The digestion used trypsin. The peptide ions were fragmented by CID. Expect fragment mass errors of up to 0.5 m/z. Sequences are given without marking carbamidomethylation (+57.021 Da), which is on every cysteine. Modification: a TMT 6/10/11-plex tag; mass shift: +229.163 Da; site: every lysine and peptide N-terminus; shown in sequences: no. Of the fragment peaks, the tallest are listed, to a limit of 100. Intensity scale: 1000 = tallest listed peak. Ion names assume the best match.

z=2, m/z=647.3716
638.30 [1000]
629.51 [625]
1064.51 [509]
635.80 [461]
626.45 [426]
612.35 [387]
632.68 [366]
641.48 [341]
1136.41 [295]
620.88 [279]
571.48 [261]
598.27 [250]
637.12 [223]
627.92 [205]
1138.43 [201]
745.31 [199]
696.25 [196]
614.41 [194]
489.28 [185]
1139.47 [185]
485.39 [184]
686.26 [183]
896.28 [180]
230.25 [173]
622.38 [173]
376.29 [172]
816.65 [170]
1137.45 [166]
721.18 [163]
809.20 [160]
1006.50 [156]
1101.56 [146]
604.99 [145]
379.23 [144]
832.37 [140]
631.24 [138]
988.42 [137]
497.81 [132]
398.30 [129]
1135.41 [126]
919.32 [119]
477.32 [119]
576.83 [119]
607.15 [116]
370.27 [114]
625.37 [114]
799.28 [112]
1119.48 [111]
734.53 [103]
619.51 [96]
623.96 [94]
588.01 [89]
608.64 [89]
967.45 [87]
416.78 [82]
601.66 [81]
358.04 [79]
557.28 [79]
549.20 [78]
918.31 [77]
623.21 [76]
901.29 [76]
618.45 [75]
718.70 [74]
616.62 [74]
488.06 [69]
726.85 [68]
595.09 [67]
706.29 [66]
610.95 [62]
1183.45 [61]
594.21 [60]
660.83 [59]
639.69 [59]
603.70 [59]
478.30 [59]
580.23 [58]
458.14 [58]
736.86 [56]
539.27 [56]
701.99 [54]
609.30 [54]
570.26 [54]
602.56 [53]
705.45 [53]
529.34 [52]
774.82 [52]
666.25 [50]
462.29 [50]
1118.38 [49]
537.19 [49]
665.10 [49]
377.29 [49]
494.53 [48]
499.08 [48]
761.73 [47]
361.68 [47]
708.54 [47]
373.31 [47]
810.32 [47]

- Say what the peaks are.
  462.29 -> y4; 549.20 -> y5 +S; 696.25 -> y6 +F; 896.28 -> y8 +SL; 967.45 -> y9 +A; 398.30 -> b2 +PA; 598.27 -> b4 +SL; 745.31 -> b5 +F; 832.37 -> b6 +S; 919.32 -> b7 +S; 1006.50 -> b8 +S; 1119.48 -> b9 +L; 358.04 -> y3-17; 580.23 -> b4-18; 988.42 -> b8-18; 1101.56 -> b9-18; 570.26 -> a4; 638.30 -> precursor-18^2+

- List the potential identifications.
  {"PASLFSSSLR": 0.99}

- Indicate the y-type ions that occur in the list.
  y4, y5, y6, y8 and y9.

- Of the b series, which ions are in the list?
  b2, b4, b5, b6, b7, b8 and b9.

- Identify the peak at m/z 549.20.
  Identity of m/z 549.20: y5 - the last 5 residues (SSSLR), charge 1+.